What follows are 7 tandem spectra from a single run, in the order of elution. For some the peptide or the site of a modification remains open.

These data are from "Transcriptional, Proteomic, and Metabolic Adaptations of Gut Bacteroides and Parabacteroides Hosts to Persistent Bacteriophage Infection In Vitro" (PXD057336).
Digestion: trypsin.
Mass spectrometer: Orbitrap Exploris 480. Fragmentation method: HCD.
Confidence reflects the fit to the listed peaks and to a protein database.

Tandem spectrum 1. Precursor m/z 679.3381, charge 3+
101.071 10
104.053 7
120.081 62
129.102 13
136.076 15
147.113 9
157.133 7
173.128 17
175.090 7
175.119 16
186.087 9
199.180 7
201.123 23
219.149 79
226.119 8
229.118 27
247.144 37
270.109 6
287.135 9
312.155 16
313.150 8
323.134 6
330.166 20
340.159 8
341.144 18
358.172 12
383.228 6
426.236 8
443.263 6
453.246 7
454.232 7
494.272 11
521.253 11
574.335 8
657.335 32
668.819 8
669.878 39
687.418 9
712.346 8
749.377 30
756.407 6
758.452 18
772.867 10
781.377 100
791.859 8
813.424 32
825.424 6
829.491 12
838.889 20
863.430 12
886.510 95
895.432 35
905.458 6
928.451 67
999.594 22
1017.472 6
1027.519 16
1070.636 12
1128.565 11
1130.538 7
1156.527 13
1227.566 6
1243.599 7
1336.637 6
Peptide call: FVLDPQGNMEKENLM(ox)VR, probability 75% or FVLDPQGNM(ox)EKENLMVR, probability 10%
Precursor neutral mass: 2034.992 Da
Peak identities, assuming the first:
101.071 10 immonium Q
104.053 7 immonium M
120.081 62 immonium F
129.102 13 unassigned
136.076 15 unassigned
147.113 9 unassigned
157.133 7 unassigned
173.128 17 unassigned
175.090 7 unassigned
175.119 16 y1
186.087 9 unassigned
199.180 7 unassigned
201.123 23 unassigned
219.149 79 a2
226.119 8 unassigned
229.118 27 unassigned
247.144 37 b2
270.109 6 unassigned
287.135 9 unassigned
312.155 16 unassigned
313.150 8 unassigned
323.134 6 unassigned
330.166 20 unassigned
340.159 8 unassigned
341.144 18 internal DPQ
358.172 12 unassigned
383.228 6 unassigned
426.236 8 unassigned
443.263 6 unassigned
453.246 7 y7²⁺
454.232 7 internal LDPQ
494.272 11 unassigned
521.253 11 unassigned
574.335 8 unassigned
657.335 32 unassigned
668.819 8 y11²⁺
669.878 39 unassigned
687.418 9 unassigned
712.346 8 unassigned
749.377 30 y13-CH4SO²⁺
756.407 6 unassigned
758.452 18 unassigned
772.867 10 y13-NH3²⁺
781.377 100 y13²⁺
791.859 8 unassigned
813.424 32 unassigned
825.424 6 unassigned
829.491 12 unassigned
838.889 20 y14²⁺
863.430 12 y15-CH4SO²⁺
886.510 95 unassigned
895.432 35 y15²⁺
905.458 6 unassigned
928.451 67 unassigned
999.594 22 unassigned
1017.472 6 unassigned
1027.519 16 unassigned
1070.636 12 unassigned
1128.565 11 unassigned
1130.538 7 unassigned
1156.527 13 unassigned
1227.566 6 unassigned
1243.599 7 unassigned
1336.637 6 y11
Another precursor seems to contribute: LDTVDGVYGYVR/2 at m/z 678.84, with 229.118 = b2; 330.166 = b3; 494.272 = y4; 657.335 = y5; 756.407 = y6; 813.424 = y7; 928.451 = y8; 1027.519 = y9; 1128.565 = y10; 1243.599 = y11

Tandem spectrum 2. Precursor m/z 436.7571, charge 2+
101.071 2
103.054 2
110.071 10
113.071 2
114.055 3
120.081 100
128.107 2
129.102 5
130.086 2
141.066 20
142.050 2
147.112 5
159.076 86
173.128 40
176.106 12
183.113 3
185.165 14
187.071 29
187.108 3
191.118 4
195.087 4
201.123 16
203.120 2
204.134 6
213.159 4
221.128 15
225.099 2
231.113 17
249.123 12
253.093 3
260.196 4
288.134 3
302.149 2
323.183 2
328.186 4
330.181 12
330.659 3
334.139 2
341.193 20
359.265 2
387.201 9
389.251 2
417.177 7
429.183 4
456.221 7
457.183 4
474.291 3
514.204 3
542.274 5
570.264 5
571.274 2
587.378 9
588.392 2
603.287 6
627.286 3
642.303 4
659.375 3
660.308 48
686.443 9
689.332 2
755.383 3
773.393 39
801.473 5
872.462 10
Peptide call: ADVLDVLK, probability 90% or ADVIDVIK, probability 10%
Formula: C39H69N9O13; Matched intensity: 24%; Bonds covered: 7 of 7; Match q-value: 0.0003; Precursor neutral mass: 871.500 Da
Peak identities, assuming the first:
101.071 2 unassigned
103.054 2 unassigned
110.071 10 unassigned
113.071 2 unassigned
114.055 3 unassigned
120.081 100 unassigned
128.107 2 unassigned
129.102 5 y1-H2O
130.086 2 y1-NH3
141.066 20 unassigned
142.050 2 unassigned
147.112 5 y1
159.076 86 a2
173.128 40 unassigned
176.106 12 unassigned
183.113 3 unassigned
185.165 14 unassigned
187.071 29 b2
187.108 3 unassigned
191.118 4 unassigned
195.087 4 unassigned
201.123 16 unassigned
203.120 2 unassigned
204.134 6 unassigned
213.159 4 unassigned
221.128 15 unassigned
225.099 2 unassigned
231.113 17 unassigned
249.123 12 unassigned
253.093 3 unassigned
260.196 4 y2
288.134 3 unassigned
302.149 2 unassigned
323.183 2 unassigned
328.186 4 internal DVL
330.181 12 unassigned
330.659 3 unassigned
334.139 2 unassigned
341.193 20 unassigned
359.265 2 y3
387.201 9 unassigned
389.251 2 unassigned
417.177 7 unassigned
429.183 4 unassigned
456.221 7 unassigned
457.183 4 unassigned
474.291 3 y4
514.204 3 unassigned
542.274 5 unassigned
570.264 5 unassigned
571.274 2 unassigned
587.378 9 y5
588.392 2 unassigned
603.287 6 unassigned
627.286 3 unassigned
642.303 4 unassigned
659.375 3 unassigned
660.308 48 unassigned
686.443 9 y6
689.332 2 unassigned
755.383 3 unassigned
773.393 39 unassigned
801.473 5 y7
872.462 10 unassigned
Another precursor seems to contribute: DAFTVLGFDHGK/3 at m/z 436.22, with 204.134 = y2; 334.139 = b3; 341.193 = y3; 456.221 = y4; 603.287 = y5; 660.308 = y6; 773.393 = y7; 872.462 = y8

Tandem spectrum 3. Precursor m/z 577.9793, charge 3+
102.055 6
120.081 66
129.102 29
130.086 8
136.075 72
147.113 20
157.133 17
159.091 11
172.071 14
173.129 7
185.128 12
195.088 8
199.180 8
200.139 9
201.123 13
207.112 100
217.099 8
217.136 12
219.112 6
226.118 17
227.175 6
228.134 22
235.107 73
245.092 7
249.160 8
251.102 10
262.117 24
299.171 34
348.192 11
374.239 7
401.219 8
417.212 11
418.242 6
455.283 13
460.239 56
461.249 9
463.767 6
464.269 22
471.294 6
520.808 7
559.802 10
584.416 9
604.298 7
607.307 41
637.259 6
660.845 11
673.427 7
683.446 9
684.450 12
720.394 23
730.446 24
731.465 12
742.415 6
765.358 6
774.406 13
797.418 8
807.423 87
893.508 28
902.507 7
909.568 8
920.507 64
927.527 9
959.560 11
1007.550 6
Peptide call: LANLLLSEIKGEEM(ox)R, probability 90%
Formula: C74H130N20O25S; Matched intensity: 10%; Bonds covered: 6 of 14; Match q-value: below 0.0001; Precursor neutral mass: 1730.916 Da
Peak identities:
102.055 6 immonium E
120.081 66 unassigned
129.102 29 unassigned
130.086 8 unassigned
136.075 72 unassigned
147.113 20 unassigned
157.133 17 a2
159.091 11 unassigned
172.071 14 unassigned
173.129 7 unassigned
185.128 12 b2
195.088 8 unassigned
199.180 8 unassigned
200.139 9 unassigned
201.123 13 unassigned
207.112 100 unassigned
217.099 8 y3-H2O²⁺
217.136 12 unassigned
219.112 6 unassigned
226.118 17 unassigned
227.175 6 unassigned
228.134 22 unassigned
235.107 73 unassigned
245.092 7 unassigned
249.160 8 unassigned
251.102 10 unassigned
262.117 24 unassigned
299.171 34 b3
348.192 11 unassigned
374.239 7 unassigned
401.219 8 unassigned
417.212 11 unassigned
418.242 6 unassigned
455.283 13 unassigned
460.239 56 unassigned
461.249 9 unassigned
463.767 6 unassigned
464.269 22 unassigned
471.294 6 unassigned
520.808 7 unassigned
559.802 10 unassigned
584.416 9 unassigned
604.298 7 y10²⁺
607.307 41 unassigned
637.259 6 y5
660.845 11 y11²⁺
673.427 7 unassigned
683.446 9 unassigned
684.450 12 unassigned
720.394 23 unassigned
730.446 24 unassigned
731.465 12 unassigned
742.415 6 unassigned
765.358 6 y6
774.406 13 y13²⁺
797.418 8 unassigned
807.423 87 unassigned
893.508 28 unassigned
902.507 7 unassigned
909.568 8 unassigned
920.507 64 unassigned
927.527 9 unassigned
959.560 11 unassigned
1007.550 6 unassigned
Another precursor seems to contribute: FNYGSLVNLK/2 at m/z 577.81, with 147.113 = y1; 262.117 = b2; 374.239 = y3; 673.427 = y6; 730.446 = y7; 893.508 = y8; 1007.550 = y9

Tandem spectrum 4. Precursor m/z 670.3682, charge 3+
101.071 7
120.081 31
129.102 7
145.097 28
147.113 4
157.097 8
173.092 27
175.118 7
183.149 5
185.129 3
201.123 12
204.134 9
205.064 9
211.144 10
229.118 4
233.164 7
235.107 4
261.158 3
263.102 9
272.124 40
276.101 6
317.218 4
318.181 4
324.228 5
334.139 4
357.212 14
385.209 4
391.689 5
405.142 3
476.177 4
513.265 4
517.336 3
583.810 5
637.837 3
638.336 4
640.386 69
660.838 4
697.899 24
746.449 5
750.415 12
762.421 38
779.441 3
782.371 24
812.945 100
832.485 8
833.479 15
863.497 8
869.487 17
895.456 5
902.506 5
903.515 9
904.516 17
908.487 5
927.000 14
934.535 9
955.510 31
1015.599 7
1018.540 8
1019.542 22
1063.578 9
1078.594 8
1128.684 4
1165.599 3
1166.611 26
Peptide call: VGDITEDPIAAVGRMPLVR, probability 90%
Formula: C87H149N25O27S; Matched intensity: 50%; Bonds covered: 8 of 18; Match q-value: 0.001; Precursor neutral mass: 2008.083 Da
Peak identities:
101.071 7 unassigned
120.081 31 unassigned
129.102 7 a2
145.097 28 unassigned
147.113 4 unassigned
157.097 8 b2
173.092 27 unassigned
175.118 7 y1
183.149 5 internal PI-CO
185.129 3 internal IA
201.123 12 internal DI-CO
204.134 9 unassigned
205.064 9 unassigned
211.144 10 internal PI
229.118 4 internal DI
233.164 7 unassigned
235.107 4 unassigned
261.158 3 unassigned
263.102 9 unassigned
272.124 40 b3
276.101 6 unassigned
317.218 4 unassigned
318.181 4 unassigned
324.228 5 unassigned
334.139 4 unassigned
357.212 14 a4
385.209 4 b4
391.689 5 unassigned
405.142 3 unassigned
476.177 4 unassigned
513.265 4 unassigned
517.336 3 unassigned
583.810 5 unassigned
637.837 3 unassigned
638.336 4 unassigned
640.386 69 y12²⁺
660.838 4 unassigned
697.899 24 y13²⁺
746.449 5 unassigned
750.415 12 unassigned
762.421 38 y14²⁺
779.441 3 unassigned
782.371 24 unassigned
812.945 100 y15²⁺
832.485 8 unassigned
833.479 15 unassigned
863.497 8 unassigned
869.487 17 y16²⁺
895.456 5 unassigned
902.506 5 unassigned
903.515 9 unassigned
904.516 17 unassigned
908.487 5 unassigned
927.000 14 y17²⁺
934.535 9 unassigned
955.510 31 y18²⁺
1015.599 7 unassigned
1018.540 8 unassigned
1019.542 22 unassigned
1063.578 9 unassigned
1078.594 8 unassigned
1128.684 4 unassigned
1165.599 3 unassigned
1166.611 26 unassigned

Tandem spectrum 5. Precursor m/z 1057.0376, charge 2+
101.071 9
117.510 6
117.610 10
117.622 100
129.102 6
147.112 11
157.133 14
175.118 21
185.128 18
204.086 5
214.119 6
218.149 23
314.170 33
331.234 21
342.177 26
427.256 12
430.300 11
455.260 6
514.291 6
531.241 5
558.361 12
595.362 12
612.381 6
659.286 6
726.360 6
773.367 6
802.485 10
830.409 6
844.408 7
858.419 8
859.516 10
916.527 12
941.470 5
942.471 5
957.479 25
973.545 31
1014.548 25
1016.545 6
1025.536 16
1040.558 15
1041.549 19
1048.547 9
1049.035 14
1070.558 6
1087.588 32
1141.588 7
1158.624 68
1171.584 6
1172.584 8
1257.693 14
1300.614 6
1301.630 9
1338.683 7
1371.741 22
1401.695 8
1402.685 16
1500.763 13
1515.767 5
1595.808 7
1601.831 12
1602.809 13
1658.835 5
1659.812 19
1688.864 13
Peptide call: VNQIGSLTETLNAIEM(ox)AHR, probability 90%
Formula: C88H149N27O31S; Matched intensity: 16%; Bonds covered: 9 of 18; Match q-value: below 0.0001; Precursor neutral mass: 2112.061 Da
Peak identities:
101.071 9 immonium Q
117.510 6 unassigned
117.610 10 unassigned
117.622 100 unassigned
129.102 6 unassigned
147.112 11 unassigned
157.133 14 unassigned
175.118 21 y1
185.128 18 unassigned
204.086 5 unassigned
214.119 6 b2
218.149 23 unassigned
314.170 33 unassigned
331.234 21 unassigned
342.177 26 b3
427.256 12 unassigned
430.300 11 unassigned
455.260 6 b4
514.291 6 unassigned
531.241 5 unassigned
558.361 12 unassigned
595.362 12 unassigned
612.381 6 unassigned
659.286 6 y5
726.360 6 unassigned
773.367 6 unassigned
802.485 10 unassigned
830.409 6 unassigned
844.408 7 unassigned
858.419 8 unassigned
859.516 10 unassigned
916.527 12 unassigned
941.470 5 y17-H2O²⁺
942.471 5 b9
957.479 25 unassigned
973.545 31 unassigned
1014.548 25 unassigned
1016.545 6 unassigned
1025.536 16 b10-H2O
1040.558 15 unassigned
1041.549 19 unassigned
1048.547 9 p-NH3²⁺
1049.035 14 unassigned
1070.558 6 y9
1087.588 32 unassigned
1141.588 7 unassigned
1158.624 68 unassigned
1171.584 6 y10
1172.584 8 y10 13C
1257.693 14 unassigned
1300.614 6 y11
1301.630 9 unassigned
1338.683 7 unassigned
1371.741 22 unassigned
1401.695 8 y12
1402.685 16 unassigned
1500.763 13 unassigned
1515.767 5 unassigned
1595.808 7 unassigned
1601.831 12 unassigned
1602.809 13 unassigned
1658.835 5 y15
1659.812 19 unassigned
1688.864 13 unassigned

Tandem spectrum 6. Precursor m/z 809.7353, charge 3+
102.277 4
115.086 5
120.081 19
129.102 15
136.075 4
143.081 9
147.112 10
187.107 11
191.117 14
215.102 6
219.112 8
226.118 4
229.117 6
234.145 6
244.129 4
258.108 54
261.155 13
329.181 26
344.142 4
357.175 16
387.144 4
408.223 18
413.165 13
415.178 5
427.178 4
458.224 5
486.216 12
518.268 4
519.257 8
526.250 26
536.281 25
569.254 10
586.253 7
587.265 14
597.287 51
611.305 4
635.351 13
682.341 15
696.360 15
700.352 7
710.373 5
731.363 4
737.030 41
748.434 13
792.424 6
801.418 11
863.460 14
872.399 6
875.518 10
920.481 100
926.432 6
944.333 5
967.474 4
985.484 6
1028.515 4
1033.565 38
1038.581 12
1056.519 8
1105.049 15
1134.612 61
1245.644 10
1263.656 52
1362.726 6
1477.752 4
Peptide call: FAPGDDNQAMDKVYSASLAVISK, probability 90%
Formula: C106H167N27O36S; Matched intensity: 17%; Bonds covered: 6 of 22; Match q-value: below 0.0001; Precursor neutral mass: 2426.184 Da
Peak identities:
102.277 4 unassigned
115.086 5 unassigned
120.081 19 immonium F
129.102 15 y1-H2O
136.075 4 immonium Y
143.081 9 unassigned
147.112 10 y1
187.107 11 unassigned
191.117 14 a2
215.102 6 unassigned
219.112 8 b2
226.118 4 unassigned
229.117 6 unassigned
234.145 6 y2
244.129 4 unassigned
258.108 54 unassigned
261.155 13 unassigned
329.181 26 unassigned
344.142 4 unassigned
357.175 16 unassigned
387.144 4 unassigned
408.223 18 unassigned
413.165 13 unassigned
415.178 5 unassigned
427.178 4 unassigned
458.224 5 unassigned
486.216 12 unassigned
518.268 4 unassigned
519.257 8 unassigned
526.250 26 unassigned
536.281 25 unassigned
569.254 10 unassigned
586.253 7 unassigned
587.265 14 unassigned
597.287 51 unassigned
611.305 4 unassigned
635.351 13 unassigned
682.341 15 unassigned
696.360 15 unassigned
700.352 7 unassigned
710.373 5 unassigned
731.363 4 unassigned
737.030 41 y21³⁺
748.434 13 unassigned
792.424 6 unassigned
801.418 11 unassigned
863.460 14 unassigned
872.399 6 unassigned
875.518 10 y9
920.481 100 unassigned
926.432 6 unassigned
944.333 5 unassigned
967.474 4 unassigned
985.484 6 unassigned
1028.515 4 unassigned
1033.565 38 unassigned
1038.581 12 y10
1056.519 8 y20²⁺
1105.049 15 y21²⁺
1134.612 61 unassigned
1245.644 10 unassigned
1263.656 52 unassigned
1362.726 6 unassigned
1477.752 4 unassigned
Another precursor seems to contribute: AADVETLGDLVQFNK/2 at m/z 810.42, with 143.081 = b2; 258.108 = b3; 261.155 = y2; 357.175 = b4; 408.223 = y3; 486.216 = b5; 536.281 = y4; 587.265 = b6; 635.351 = y5; 700.352 = b7; 748.434 = y6; 863.460 = y7; 872.399 = b9; 920.481 = y8; 985.484 = b10; 1033.565 = y9; 1134.612 = y10; 1263.656 = y11; 1362.726 = y12; 1477.752 = y13

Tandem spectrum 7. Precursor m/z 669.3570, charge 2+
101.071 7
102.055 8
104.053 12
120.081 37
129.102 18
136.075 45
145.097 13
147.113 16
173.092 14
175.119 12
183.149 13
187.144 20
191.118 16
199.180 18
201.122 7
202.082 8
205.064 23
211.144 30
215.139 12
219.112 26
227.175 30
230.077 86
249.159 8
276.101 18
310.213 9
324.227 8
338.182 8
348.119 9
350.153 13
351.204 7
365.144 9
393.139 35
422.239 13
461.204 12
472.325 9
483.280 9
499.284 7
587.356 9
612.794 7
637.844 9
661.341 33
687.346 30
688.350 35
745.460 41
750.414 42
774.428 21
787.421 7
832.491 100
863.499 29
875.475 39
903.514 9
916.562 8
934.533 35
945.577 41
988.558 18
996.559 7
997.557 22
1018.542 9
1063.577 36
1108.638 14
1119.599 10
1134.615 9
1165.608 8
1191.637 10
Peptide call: DNYISPLIAGFK, probability 99%
Formula: C63H96N14O18; Matched intensity: 37%; Bonds covered: 7 of 11; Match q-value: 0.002; Precursor neutral mass: 1336.699 Da
Peak identities:
101.071 7 unassigned
102.055 8 unassigned
104.053 12 unassigned
120.081 37 immonium F
129.102 18 y1-H2O
136.075 45 immonium Y
145.097 13 unassigned
147.113 16 y1
173.092 14 unassigned
175.119 12 unassigned
183.149 13 unassigned
187.144 20 unassigned
191.118 16 unassigned
199.180 18 unassigned
201.122 7 unassigned
202.082 8 a2
205.064 23 unassigned
211.144 30 unassigned
215.139 12 unassigned
219.112 26 unassigned
227.175 30 unassigned
230.077 86 b2
249.159 8 unassigned
276.101 18 unassigned
310.213 9 unassigned
324.227 8 internal PLI
338.182 8 unassigned
348.119 9 unassigned
350.153 13 unassigned
351.204 7 y3
365.144 9 a3
393.139 35 b3
422.239 13 y4
461.204 12 unassigned
472.325 9 unassigned
483.280 9 unassigned
499.284 7 unassigned
587.356 9 unassigned
612.794 7 unassigned
637.844 9 unassigned
661.341 33 unassigned
687.346 30 unassigned
688.350 35 unassigned
745.460 41 y7
750.414 42 unassigned
774.428 21 unassigned
787.421 7 unassigned
832.491 100 y8
863.499 29 unassigned
875.475 39 unassigned
903.514 9 unassigned
916.562 8 unassigned
934.533 35 unassigned
945.577 41 y9
988.558 18 unassigned
996.559 7 unassigned
997.557 22 unassigned
1018.542 9 unassigned
1063.577 36 unassigned
1108.638 14 y10
1119.599 10 unassigned
1134.615 9 unassigned
1165.608 8 unassigned
1191.637 10 unassigned